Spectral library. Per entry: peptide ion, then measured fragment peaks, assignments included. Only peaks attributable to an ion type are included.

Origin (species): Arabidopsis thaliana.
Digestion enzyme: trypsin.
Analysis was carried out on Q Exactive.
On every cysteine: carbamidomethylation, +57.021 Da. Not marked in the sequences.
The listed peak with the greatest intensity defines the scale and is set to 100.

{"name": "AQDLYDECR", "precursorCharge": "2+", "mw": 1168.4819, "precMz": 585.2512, "mz": [970.397, 742.284, 855.370, 315.131, 579.221, 183.077, 200.104, 464.193, 136.076, 175.120, 335.150, 298.104, 1081.427, 540.728, 318.123, 562.193, 172.108, 158.093, 277.153, 244.095, 249.160], "height": [100, 64, 41, 41, 33, 32, 32, 28, 25, 20, 18, 13, 12, 5, 4, 4, 4, 3, 3, 3, 3], "assignment": ["y7", "y5", "y6", "b3", "y4", "b2-NH3", "b2", "y3", "immonium Y", "y1", "y2", "b3-NH3", "y8-NH3", "y8-H2O^2", "y2-NH3", "y4-NH3", "a2", "y1-NH3", "internal LY", "internal QD", "internal LY-CO"]}
Confidence in the match: confident, 99%